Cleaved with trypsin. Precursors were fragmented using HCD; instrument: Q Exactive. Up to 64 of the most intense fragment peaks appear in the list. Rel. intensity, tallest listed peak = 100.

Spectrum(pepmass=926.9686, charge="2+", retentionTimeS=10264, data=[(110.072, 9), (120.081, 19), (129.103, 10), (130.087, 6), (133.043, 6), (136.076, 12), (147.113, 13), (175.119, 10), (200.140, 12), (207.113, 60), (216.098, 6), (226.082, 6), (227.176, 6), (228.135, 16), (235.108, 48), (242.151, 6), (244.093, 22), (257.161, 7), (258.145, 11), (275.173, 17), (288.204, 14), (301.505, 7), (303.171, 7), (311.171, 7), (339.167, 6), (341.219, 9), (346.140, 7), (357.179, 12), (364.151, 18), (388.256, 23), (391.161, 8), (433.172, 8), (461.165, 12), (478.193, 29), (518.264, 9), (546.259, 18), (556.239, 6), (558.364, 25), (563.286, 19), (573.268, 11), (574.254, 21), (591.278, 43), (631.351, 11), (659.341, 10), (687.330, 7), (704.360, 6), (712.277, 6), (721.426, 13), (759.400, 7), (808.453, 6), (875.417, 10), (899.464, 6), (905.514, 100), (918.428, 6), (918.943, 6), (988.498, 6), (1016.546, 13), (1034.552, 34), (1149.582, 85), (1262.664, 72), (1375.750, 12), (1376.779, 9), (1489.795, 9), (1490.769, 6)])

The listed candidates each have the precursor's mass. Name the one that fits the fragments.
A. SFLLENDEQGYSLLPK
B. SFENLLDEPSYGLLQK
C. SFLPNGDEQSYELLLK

B - SFENLLDEPSYGLLQK. The b and y ion matches total 6 for A, 17 for B and 2 for C.

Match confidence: confident, 99%
Peak identities:
- 147.113: y1
- 275.173: y2
- 388.256: y3
- 558.364: y5
- 721.426: y6
- 808.453: y7
- 905.514: y8
- 1034.552: y9
- 1149.582: y10
- 1262.664: y11
- 1375.750: y12
- 1489.795: y13
- 235.108: b2
- 364.151: b3
- 478.193: b4
- 591.278: b5
- 704.360: b6
- 129.103: y1-H2O
- 130.087: y1-NH3
- 257.161: y2-H2O
- 258.145: y2-NH3
- 1016.546: y9-H2O
- 346.140: b3-H2O
- 461.165: b4-NH3
- 573.268: b5-H2O
- 574.254: b5-NH3
- 687.330: b6-NH3
- 207.113: a2
- 563.286: a5
- 200.140: internal-NL-CO
- 216.098: internal-EN-CO
- 226.082: internal-EN-H2O
- 227.176: internal-LL
- 228.135: internal-NL
- 242.151: internal-LQ
- 244.093: internal-EN
- 339.167: internal-ENL-H2O
- 341.219: internal-NLL
- 357.179: internal-ENL
- 391.161: internal-FEN
- 518.264: internal-PSYGL
- 120.081: imm F
- 136.076: imm Y